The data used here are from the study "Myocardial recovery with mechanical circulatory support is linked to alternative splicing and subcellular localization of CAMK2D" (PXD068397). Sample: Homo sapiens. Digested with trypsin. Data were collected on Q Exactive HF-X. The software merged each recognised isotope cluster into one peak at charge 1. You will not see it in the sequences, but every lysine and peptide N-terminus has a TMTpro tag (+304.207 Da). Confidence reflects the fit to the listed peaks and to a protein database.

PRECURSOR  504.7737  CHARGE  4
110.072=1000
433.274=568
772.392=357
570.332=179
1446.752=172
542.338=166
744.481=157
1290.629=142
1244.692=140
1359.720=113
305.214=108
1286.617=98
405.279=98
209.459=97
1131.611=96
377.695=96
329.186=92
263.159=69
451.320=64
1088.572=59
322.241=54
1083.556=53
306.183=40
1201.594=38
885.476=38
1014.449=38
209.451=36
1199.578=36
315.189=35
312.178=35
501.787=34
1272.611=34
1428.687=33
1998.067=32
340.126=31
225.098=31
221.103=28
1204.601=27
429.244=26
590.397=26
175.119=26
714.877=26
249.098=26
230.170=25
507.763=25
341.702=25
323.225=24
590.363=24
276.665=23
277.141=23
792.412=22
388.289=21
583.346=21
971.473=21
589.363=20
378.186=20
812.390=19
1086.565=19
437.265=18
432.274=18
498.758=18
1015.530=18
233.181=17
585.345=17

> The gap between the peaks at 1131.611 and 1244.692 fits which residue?
They sit 113.081 apart, and that matches leucine or isoleucine (L/I) (residue mass 113.084).

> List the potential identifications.
QHSDLEEEHRK (99%)

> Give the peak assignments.
110.072 = immonium H, 225.098 = HS internal, 276.665 = b2-H2O++, 305.214 = cleaved tag, 329.186 = b3++, 340.126 = HSD internal, 377.695 = b4-H2O++, 378.186 = b4-NH3++, 405.279 = a1, 433.274 = b1, 437.265 = y4++, 451.320 = y1, 498.758 = b6-H2O++, 501.787 = y5++, 507.763 = b6++, 542.338 = a2, 570.332 = b2, 590.397 = y2-NH3, 714.877 = y9-H2O++, 744.481 = y3, 772.392 = b4, 792.412 = y10++, 885.476 = b5, 1131.611 = y6, 1244.692 = y7, 1272.611 = b8, 1359.720 = y8, 1446.752 = y9

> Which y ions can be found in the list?
y1, y3, y4, y5, y6, y7, y8, y9 and y10.

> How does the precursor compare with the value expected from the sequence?
That is an error of -1.2 ppm, since the calculated m/z is 504.7743.